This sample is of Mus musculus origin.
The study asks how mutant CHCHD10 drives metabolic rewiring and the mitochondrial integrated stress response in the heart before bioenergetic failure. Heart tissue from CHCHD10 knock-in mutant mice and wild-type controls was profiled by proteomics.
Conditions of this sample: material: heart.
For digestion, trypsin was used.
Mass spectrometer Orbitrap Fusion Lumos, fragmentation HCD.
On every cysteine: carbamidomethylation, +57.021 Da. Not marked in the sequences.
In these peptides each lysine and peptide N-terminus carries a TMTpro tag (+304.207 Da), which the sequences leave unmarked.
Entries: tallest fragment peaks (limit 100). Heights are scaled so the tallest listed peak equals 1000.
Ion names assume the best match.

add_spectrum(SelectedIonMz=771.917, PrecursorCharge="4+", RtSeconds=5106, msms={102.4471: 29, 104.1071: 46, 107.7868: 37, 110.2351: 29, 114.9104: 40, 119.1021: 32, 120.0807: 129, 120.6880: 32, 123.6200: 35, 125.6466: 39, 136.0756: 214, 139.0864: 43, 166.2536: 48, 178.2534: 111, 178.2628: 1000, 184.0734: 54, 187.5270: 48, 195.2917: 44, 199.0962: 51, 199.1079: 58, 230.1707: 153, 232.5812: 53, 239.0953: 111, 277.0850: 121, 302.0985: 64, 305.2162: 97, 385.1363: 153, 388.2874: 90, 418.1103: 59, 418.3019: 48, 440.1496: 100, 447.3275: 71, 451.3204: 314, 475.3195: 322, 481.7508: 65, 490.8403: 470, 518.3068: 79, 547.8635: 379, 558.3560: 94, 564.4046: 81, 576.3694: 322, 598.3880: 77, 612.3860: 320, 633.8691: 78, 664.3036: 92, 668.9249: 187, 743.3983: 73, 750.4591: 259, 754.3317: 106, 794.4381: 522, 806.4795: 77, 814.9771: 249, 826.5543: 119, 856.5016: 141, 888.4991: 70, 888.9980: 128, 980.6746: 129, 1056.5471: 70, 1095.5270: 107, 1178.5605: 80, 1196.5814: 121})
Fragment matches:
m/z 451.3204: y1
m/z 980.6746: y3
m/z 490.8403: y3²⁺
m/z 547.8635: y4²⁺
m/z 612.3860: y5²⁺
m/z 668.9249: y6²⁺
m/z 750.4591: y7²⁺
m/z 814.9771: y8²⁺
m/z 888.4991: y9²⁺
m/z 475.3195: b2
m/z 576.3694: b3
m/z 794.4381: b4
m/z 1095.5270: b7
m/z 1196.5814: b8
m/z 856.5016: y9-CH4SO²⁺
m/z 558.3560: b3-H2O
m/z 1178.5605: b8-H2O
m/z 447.3275: a2
m/z 277.0850: M[Oxidation]E internal
m/z 302.0985: GED internal
m/z 440.1496: M[Oxidation]EY internal
m/z 136.0756: Y immonium
m/z 305.2162: intact tag
m/z 888.9980: y9²⁺ 13C
Leading candidate: GITW[Dioxidation]GEDTLM[Oxidation]EYLENPKK (probable)
Protein: Cytochrome c, somatic (Cycs, P62897)
Measured neutral mass: 3083.639 Da
Residues the ladder does not order: G1-I2, G5-D7, P16-K17